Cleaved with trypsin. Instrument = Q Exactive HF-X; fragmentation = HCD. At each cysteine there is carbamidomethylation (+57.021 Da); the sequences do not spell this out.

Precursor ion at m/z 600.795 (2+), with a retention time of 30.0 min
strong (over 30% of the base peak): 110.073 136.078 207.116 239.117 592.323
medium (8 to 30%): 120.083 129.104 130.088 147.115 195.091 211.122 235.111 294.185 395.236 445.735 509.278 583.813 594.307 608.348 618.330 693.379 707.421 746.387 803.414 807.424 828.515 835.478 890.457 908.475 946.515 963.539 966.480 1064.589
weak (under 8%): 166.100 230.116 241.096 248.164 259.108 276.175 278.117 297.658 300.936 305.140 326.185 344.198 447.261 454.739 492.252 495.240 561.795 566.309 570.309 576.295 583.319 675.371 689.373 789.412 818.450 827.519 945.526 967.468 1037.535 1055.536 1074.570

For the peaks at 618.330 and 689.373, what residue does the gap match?
Difference 71.043, in line with alanine (A) (residue mass 71.037).

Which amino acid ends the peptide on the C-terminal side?
That is lysine (K).

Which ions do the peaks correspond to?
147.115 y1; 248.164 y2; 447.261 y4; 618.330 y6; 689.373 y7; 746.387 y8; 803.414 y9; 966.480 y10; 235.111 b2; 129.104 y1-H2O; 130.088 y1-NH3; 207.116 a2; 278.117 int(YGG); 120.083 immonium F; 136.078 immonium Y

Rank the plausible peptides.
SFYGGAGNAQTK, 0.99
Further peaks fit a co-eluting peptide: HTQQVVNTFK, charge 2, m/z 601.33; its peaks: 239.117 b2; 294.185 y2; 395.236 y3; 495.240 b4; 509.278 y4; 594.307 b5; 608.348 y5; 693.379 b6; 707.421 y6; 807.424 b7; 835.478 y7; 908.475 b8; 963.539 y8; 1055.536 b9; 1064.589 y9